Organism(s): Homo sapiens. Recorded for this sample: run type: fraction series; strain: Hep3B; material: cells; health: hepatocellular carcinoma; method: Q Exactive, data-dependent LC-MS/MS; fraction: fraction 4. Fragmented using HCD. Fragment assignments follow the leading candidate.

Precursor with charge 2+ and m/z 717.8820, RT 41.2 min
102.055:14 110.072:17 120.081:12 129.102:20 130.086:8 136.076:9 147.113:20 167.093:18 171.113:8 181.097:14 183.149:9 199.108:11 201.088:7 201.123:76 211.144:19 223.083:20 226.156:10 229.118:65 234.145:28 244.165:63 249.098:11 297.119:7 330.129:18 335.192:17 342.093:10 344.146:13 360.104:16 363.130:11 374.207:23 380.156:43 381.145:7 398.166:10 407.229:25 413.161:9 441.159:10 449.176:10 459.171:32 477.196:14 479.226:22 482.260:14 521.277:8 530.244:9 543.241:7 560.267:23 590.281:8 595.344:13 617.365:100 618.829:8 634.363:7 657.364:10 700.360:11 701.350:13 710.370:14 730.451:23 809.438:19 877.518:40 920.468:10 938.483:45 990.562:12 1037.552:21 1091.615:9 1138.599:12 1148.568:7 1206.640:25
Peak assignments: 147.113: y1 +K; 244.165: y2 +P; 407.229: y3 +Y; 617.365: y5 +PL; 730.451: y6 +I; 877.518: y7 +F; 1091.615: y9 +DV; 1206.640: y10 +D; 229.118: b2 +VE; 344.146: b3 +D; 459.171: b4 +D; 129.102: y1-H2O; 130.086: y1-NH3; 226.156: y2-H2O; 441.159: b4-H2O; 201.123: a2; 183.149: internal IP-CO; 211.144: internal IP; 330.129: internal DDV; 342.093: internal EDD-H2O; 360.104: internal EDD; 374.207: internal PLY; 477.196: internal DDVF; 102.055: E immonium; 120.081: F immonium; 136.076: Y immonium
Best hit: VEDDVFIPLYPK
Certainty: very strong, 99%
Mods: none
Calculated mass: 1433.7442 Da
Share of listed intensity explained: 56%
Source protein: Intron Large complex component GCFC2 (GCFC2, P16383)
Species: Homo sapiens
Observed mass: 1433.749 Da
Order not shown by the fragments: V1-E2, P8-L9